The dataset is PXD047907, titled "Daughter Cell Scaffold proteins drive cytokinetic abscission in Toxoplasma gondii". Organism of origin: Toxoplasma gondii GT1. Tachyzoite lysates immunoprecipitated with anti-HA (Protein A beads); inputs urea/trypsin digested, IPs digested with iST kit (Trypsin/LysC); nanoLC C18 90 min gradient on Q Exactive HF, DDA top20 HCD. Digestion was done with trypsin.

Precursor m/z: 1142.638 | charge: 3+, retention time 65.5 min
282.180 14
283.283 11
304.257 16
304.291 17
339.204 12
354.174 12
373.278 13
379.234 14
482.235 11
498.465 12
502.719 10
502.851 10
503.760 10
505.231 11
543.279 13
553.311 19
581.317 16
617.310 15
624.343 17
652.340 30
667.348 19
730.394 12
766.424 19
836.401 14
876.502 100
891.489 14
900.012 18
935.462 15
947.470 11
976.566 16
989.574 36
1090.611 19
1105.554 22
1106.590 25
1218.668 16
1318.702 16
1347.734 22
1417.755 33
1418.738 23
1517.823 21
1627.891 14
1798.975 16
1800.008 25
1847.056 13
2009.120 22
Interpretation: VAPQQGAPWAVVGGVPIPALGLEQTLPC(+57.02)FVLLK [0.90]
Modified residues: carbamidomethylation on C28
Formula: C161H257N39O41S
Bonds covered: 11 of 32
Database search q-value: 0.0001
Protein match: Coatomer subunit gamma (TGGT1_273370, S7V3E5)
Taxon: Toxoplasma gondii
Measured neutral mass: 3424.892 Da
Ion assignments:
282.180 14 int IPA
283.283 11 unknown
304.257 16 unknown
304.291 17 unknown
339.204 12 int PALG
354.174 12 int PQQ
373.278 13 y3
379.234 14 int PIPA
482.235 11 int PQQGA
498.465 12 unknown
502.719 10 unknown
502.851 10 unknown
503.760 10 unknown
505.231 11 unknown
543.279 13 unknown
553.311 19 int PWAVV
581.317 16 unknown
617.310 15 int PC(+57.02)FVL
624.343 17 a7
652.340 30 b7
667.348 19 unknown
730.394 12 int PC(+57.02)FVLL
766.424 19 unknown
836.401 14 unknown
876.502 100 y7
891.489 14 y16-NH3++
900.012 18 y16++
935.462 15 b9
947.470 11 unknown
976.566 16 unknown
989.574 36 y8
1090.611 19 unknown
1105.554 22 unknown
1106.590 25 unknown
1218.668 16 y10
1318.702 16 b14
1347.734 22 y11
1417.755 33 b15
1418.738 23 unknown
1517.823 21 y13
1627.891 14 b17
1798.975 16 unknown
1800.008 25 unknown
1847.056 13 unknown
2009.120 22 y18